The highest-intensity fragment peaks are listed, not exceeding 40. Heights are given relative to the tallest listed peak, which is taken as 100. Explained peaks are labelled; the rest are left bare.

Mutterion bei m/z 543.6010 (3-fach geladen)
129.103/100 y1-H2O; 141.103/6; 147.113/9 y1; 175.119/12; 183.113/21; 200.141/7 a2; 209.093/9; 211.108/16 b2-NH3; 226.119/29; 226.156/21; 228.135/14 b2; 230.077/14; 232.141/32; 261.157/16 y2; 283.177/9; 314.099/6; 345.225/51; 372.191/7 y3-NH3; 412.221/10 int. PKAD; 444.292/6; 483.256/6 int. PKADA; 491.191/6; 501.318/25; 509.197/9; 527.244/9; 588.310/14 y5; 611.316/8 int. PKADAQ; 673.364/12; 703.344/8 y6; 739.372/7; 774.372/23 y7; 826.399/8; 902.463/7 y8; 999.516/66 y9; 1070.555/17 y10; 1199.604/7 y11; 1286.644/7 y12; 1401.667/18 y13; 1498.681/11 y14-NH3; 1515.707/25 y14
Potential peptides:
1) LNDSQ(deam)APKADAQQNK, 98%
Modified residues: deamidation on Q5
Molecular formula: C66H109N21O27
Precursor error: +0.6 ppm
Share of listed intensity explained: 58%
Backbone bonds with an ion: 12 of 14
Organism: Staphylococcus aureus
Precursor neutral mass: 1627.781 Da
Order not fixed by the main ion series: A11-Q13

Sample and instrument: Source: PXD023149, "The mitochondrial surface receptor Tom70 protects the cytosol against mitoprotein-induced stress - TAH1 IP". Organism: Saccharomyces cerevisiae. Recorded for this sample: material: cell lysate; extract: GFP-Trap immunoprecipitate. The peptides result from digestion with trypsin. Instrument: Q Exactive HF. Peaks come from MaxQuant's processed lists, in which most multiply charged fragments are given as 1+.